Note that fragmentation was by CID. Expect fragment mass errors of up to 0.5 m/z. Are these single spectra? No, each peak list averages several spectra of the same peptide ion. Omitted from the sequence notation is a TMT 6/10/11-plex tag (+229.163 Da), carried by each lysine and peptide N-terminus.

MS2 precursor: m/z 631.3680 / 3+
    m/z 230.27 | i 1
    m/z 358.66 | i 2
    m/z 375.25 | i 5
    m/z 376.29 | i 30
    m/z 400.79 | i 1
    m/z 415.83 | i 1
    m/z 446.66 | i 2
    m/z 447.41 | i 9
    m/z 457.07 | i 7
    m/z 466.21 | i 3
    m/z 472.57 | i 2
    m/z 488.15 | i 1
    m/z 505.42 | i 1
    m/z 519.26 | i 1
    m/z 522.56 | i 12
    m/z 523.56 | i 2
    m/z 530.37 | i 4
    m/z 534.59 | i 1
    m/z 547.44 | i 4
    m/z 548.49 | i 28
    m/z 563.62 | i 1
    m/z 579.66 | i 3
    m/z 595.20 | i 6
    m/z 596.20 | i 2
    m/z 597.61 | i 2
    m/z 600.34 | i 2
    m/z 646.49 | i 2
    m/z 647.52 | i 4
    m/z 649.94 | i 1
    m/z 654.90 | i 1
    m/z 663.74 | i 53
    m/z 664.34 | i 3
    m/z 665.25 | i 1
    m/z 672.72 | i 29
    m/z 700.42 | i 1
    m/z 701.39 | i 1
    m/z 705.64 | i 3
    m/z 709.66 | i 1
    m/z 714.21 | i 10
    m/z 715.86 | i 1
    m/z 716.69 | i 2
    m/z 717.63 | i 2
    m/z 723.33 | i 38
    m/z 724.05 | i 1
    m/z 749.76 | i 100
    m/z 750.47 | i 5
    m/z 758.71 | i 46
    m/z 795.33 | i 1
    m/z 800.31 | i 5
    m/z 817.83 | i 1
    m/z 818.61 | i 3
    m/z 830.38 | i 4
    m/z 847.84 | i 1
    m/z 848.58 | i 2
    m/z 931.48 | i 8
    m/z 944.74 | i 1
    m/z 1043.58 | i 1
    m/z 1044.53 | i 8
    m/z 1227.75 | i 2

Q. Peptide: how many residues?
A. 14 residues in total.

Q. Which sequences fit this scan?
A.
#1 GPDFATIINSVTAK, firm, 99%

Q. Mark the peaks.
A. 749.76 b13-H2O(2+), 663.74 b11-H2O(2+), 758.71 b13(2+), 723.33 b12(2+), 376.29 y1, 672.72 b11(2+), 548.49 y3, 522.56 b8(2+), 447.41 y2, 931.48 b7, 1044.53 b8, 647.52 y4, 530.37 y3-H2O, 818.61 b6, 466.21 b7(2+), 646.49 b4

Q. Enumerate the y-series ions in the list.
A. y1, y2, y3 and y4.

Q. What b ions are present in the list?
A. b4, b6, b7, b8, b11, b12 and b13.

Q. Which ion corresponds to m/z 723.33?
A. The ion observed at m/z 723.33 is b12(2+). It represents the first 12 residues (GPDFATIINSVT), charge 2+.